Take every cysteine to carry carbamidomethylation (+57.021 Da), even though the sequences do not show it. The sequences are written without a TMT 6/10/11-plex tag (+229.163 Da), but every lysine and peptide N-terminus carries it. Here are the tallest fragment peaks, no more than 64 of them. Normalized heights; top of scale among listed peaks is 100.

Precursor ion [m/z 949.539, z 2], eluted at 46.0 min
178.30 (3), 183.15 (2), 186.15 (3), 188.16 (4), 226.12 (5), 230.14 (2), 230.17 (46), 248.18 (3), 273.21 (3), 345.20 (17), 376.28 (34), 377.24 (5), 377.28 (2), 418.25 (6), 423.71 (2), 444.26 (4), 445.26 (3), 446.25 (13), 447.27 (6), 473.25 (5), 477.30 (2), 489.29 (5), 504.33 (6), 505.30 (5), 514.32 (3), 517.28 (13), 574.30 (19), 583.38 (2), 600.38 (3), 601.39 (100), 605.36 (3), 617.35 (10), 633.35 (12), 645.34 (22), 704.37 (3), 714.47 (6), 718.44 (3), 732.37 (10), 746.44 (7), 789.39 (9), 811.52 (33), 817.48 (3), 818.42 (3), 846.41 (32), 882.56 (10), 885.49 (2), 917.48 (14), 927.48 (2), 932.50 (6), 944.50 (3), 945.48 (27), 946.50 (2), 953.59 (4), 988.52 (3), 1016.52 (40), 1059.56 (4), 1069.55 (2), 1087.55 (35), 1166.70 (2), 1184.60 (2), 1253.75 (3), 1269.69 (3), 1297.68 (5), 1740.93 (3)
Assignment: DTAGASGGVAAPLPQK [confident]
Formula: C77[13C]8H142N20[15N]2O26; Monoisotopic mass: 1897.0675 Da; Share of listed intensity explained: 84%; Cleavages seen: 15 of 15; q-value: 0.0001; Protein match: Low-density lipoprotein receptor-related protein 12 (Lrp12, Q8BUJ9); Neutral mass: 1897.063 Da; Residues the ladder does not order: none
Marked peaks: internal-PQ at 226.12; cleaved tag at 230.17; b1 at 345.20; y1 at 376.28; a2 at 418.25; b2 at 446.25; a3 at 489.29; y2 at 504.33; b3 at 517.28; b4 at 574.30; y3 at 601.39; a5 at 617.35; b5 at 645.34; a6 at 704.37; y4 at 714.47; b6 at 732.37; b7 at 789.39; y5 at 811.52; a8 at 818.42; b8 at 846.41; y6 at 882.56; a9 at 917.48; b9-H2O at 927.48; b9 at 945.48; y7 at 953.59; a10 at 988.52; b10 at 1016.52; a11 at 1059.56; b11-H2O at 1069.55; b11 at 1087.55; y10 at 1166.70; b12 at 1184.60; y11 at 1253.75; a13 at 1269.69; b13 at 1297.68

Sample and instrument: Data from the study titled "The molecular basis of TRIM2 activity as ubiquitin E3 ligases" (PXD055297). The study covers Homo sapiens and Mus musculus. The sample: method: TMT isobaric labelling, high pH reversed-phase fractionation, nanoLC-MS/MS DDA; fraction: fraction 11. Proteolysis: trypsin. Fragmentation was done with HCD.